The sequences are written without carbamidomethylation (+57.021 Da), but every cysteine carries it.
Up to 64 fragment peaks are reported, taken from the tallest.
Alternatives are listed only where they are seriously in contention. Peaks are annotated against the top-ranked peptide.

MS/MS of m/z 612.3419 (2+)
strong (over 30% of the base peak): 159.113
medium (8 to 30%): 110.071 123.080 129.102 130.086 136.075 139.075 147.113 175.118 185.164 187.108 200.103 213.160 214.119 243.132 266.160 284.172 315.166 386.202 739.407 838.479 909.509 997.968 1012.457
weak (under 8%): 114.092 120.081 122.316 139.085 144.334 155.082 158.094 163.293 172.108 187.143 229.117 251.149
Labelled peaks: 147.113 [y1 +K] | 284.172 [y2 +H] | 739.407 [y6] | 838.479 [y7 +V] | 909.509 [y8 +A] | 187.108 [b2 +SV] | 315.166 [b3 +Q] | 386.202 [b4 +A] | 129.102 [y1-H2O] | 130.086 [y1-NH3] | 266.160 [y2-H2O] | 159.113 [a2] | 172.108 [internal-QA-CO] | 200.103 [internal-QA] | 214.119 [internal-VN] | 229.117 [internal-VE] | 243.132 [internal-EL] | 251.149 [internal-LH] | 110.071 [immonium H]
Best candidate: SVQAVNVELHK - near certain, 99%
Molecular formula: C53H90N16O17; Calculated monoisotopic mass: 1222.6670 Da; Cleavages seen: 6 of 10; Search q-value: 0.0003; Species: Synechococcus elongatus

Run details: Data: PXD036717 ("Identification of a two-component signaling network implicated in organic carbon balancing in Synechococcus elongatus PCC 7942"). Species sampled: Synechococcus elongatus PCC 7942 = FACHB-805. Recorded for this sample: strain: PCC 7942; material: cells; genotype: sucrose export strain (CscB-SPS); extract: streptavidin-enriched biotinylated proteins; comparison: RpaA-APEX2 bait versus parent strain without fusion. The proteins had been digested by trypsin. Tandem mass spectra were obtained on Q Exactive. Fragments with a clear isotope pattern were recalculated as singly charged ions.